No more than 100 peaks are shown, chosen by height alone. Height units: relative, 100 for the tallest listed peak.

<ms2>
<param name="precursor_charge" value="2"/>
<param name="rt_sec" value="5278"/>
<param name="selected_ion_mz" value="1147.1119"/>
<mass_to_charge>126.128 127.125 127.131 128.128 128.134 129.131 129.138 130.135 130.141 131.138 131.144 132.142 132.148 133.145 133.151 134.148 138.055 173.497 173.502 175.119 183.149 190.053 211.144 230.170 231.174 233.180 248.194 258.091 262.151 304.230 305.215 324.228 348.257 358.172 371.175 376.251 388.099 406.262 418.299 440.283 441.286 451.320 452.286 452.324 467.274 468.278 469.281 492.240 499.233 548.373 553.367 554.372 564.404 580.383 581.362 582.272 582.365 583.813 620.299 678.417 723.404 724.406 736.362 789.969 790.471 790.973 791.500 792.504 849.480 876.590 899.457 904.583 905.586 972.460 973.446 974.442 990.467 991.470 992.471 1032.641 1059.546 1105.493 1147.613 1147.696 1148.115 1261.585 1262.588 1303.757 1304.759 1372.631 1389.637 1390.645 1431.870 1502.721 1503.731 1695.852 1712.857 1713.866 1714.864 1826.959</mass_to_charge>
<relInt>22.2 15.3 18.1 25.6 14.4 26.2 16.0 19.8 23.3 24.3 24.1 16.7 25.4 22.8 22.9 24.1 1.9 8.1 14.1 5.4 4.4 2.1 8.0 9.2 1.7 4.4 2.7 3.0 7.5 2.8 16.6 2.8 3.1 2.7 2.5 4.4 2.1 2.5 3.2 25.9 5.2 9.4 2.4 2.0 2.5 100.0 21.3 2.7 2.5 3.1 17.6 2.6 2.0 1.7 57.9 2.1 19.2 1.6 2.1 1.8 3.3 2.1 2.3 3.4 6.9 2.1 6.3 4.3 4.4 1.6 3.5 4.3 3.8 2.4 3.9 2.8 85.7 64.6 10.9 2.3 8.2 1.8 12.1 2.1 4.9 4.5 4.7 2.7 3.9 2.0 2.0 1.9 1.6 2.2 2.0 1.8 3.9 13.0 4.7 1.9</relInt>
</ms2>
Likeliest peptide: (tmtpro)-YIPLIQGVDPC(cam)LQTESR
ID confidence: 99%
Not ruled out: none
Formula: C95[13C]7H166N24[15N]2O31S; Calculated monoisotopic mass: 2292.2109 Da; Error: -0.7 ppm; Backbone bonds with an ion: 12 of 16; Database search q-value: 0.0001; Source protein: Disco-interacting protein 2 homolog A (Dip2a, F1LZ43); Location: 49-65; Neutral mass: 2292.209 Da
Peak assignments:
- reporter ion, 126.13
- reporter ion, 127.13
- reporter ion, 127.13
- reporter ion, 128.13
- reporter ion, 128.13
- reporter ion, 129.13
- reporter ion, 129.14
- reporter ion, 130.14
- reporter ion, 130.14
- reporter ion, 131.14
- reporter ion, 131.14
- reporter ion, 132.14
- reporter ion, 132.15
- reporter ion, 133.15
- reporter ion, 133.15
- reporter ion, 134.15
- y1, 175.12
- internal IP-28, 183.15
- internal IP, 211.14
- internal PC(cam), 258.09
- y2, 262.15
- tag ion, 305.22
- internal IPL, 324.23
- internal PC(cam)L, 371.18
- a1, 440.28
- a1 13C, 441.29
- internal PLIQ, 452.29
- b1, 468.28
- b1 13C, 469.28
- y4, 492.24
- internal PC(cam)LQ, 499.23
- a2, 553.37
- a2 13C, 554.37
- b2, 581.36
- b2 13C, 582.37
- y5, 620.30
- b3, 678.42
- b4, 791.50
- b4 13C, 792.50
- a5, 876.59
- b5, 904.58
- b5 13C, 905.59
- y8-18, 972.46
- y8-17, 973.45
- y8-17 13C, 974.44
- y8, 990.47
- y8 13C, 991.47
- y8 13C2, 992.47
- b6, 1032.64
- y9, 1105.49
- y11, 1261.59
- y11 13C, 1262.59
- b9, 1303.76
- b9 13C, 1304.76
- y12, 1389.64
- y12 13C, 1390.65
- y13, 1502.72
- y13 13C, 1503.73
- y15, 1712.86

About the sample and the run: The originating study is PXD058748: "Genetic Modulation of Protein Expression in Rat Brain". Origin (species): Rattus norvegicus. Recorded for this sample: material: whole brain. Proteins were digested with trypsin. Acquired on Orbitrap Fusion with HCD.